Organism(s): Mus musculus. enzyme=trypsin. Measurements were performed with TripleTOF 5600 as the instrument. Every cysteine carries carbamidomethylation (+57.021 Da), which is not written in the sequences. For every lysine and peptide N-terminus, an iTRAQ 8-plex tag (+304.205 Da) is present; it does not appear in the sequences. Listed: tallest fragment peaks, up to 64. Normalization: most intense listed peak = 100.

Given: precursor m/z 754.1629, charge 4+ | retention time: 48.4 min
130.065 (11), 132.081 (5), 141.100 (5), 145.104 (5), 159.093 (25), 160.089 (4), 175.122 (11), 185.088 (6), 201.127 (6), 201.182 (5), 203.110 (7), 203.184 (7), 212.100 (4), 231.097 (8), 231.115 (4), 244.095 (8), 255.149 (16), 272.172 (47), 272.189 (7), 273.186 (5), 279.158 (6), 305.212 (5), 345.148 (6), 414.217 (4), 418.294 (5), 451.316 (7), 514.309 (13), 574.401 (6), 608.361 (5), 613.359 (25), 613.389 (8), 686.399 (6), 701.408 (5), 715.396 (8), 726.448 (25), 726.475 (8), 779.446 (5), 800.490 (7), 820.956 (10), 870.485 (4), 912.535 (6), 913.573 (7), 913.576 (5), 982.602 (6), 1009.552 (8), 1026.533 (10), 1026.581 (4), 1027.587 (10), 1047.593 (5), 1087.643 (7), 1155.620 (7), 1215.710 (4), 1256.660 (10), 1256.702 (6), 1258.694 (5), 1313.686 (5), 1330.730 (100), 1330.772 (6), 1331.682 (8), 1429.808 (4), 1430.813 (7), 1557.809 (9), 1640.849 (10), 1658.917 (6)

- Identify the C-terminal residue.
  Arginine [R].

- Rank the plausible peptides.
  LREPLSSQDVQTVTENWLVLEPR
Reliability: secure, 99%

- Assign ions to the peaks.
  175.122 y1, 272.172 y2, 613.359 y5, 726.448 y6, 912.535 y7, 1026.581 y8, 1155.620 y9, 1256.660 y10, 418.294 b1, 574.401 b2, 800.490 b4, 913.576 b5, 1087.643 b7, 1215.710 b8, 608.361 b8++, 1330.730 b9, 1429.808 b10, 715.396 b10++, 779.446 b11++, 1658.917 b12, 255.149 y2-NH3, 1009.552 y8-NH3, 982.602 b6-H2O, 1313.686 b9-NH3, 820.956 b12-H2O++, 870.485 b13-H2O++, 231.097 internal-TE, 244.095 internal-QD, 414.217 internal-NWL, 159.093 immonium W, 305.212 cleaved tag, 1430.813 b10 iso1

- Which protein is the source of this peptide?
  Coiled-coil and C2 domain-containing protein 1B (Cc2d1b, Q8BRN9), residues 824 to 846.

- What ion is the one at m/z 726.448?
  The signal at m/z 726.448 corresponds to y6, namely the last 6 residues (LVLEPR), charge 1+.

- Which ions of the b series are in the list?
  b1, b2, b4, b5, b7, b8, b9, b10, b11 and b12.